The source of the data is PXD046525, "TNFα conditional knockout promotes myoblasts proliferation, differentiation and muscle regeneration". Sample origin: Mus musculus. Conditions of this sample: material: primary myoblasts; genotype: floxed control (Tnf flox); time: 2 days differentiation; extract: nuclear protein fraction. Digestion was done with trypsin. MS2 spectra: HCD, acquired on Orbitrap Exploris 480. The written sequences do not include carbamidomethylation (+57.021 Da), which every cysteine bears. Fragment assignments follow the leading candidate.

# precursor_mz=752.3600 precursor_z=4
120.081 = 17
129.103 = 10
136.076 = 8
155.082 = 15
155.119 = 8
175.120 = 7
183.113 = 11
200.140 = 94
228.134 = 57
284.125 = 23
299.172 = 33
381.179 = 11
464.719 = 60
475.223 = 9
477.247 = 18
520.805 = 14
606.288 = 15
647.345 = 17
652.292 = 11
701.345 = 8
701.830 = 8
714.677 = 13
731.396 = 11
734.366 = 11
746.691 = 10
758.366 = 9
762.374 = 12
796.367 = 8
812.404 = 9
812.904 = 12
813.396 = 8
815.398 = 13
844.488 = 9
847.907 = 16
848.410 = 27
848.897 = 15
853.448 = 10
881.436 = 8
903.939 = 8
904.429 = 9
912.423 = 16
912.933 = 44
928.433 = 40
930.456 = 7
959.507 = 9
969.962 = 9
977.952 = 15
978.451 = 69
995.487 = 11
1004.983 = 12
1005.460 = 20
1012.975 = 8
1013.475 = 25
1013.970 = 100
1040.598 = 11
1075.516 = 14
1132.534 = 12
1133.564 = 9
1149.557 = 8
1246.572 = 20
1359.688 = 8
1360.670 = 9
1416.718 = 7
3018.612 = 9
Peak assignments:
175.120	y1 +R
701.345	y7
758.366	y8 +G
815.398	y9 +G
928.433	y10 +P[Oxidation]
464.719	y10^2
606.288	y13^2 +PGE
796.367	y17^2
647.345	b8
120.081	Imm-F
Best candidate: GLPGPPGAPGPQGFQGPPGEPGEP[Oxidation]GGSGPMGPR [uncertain]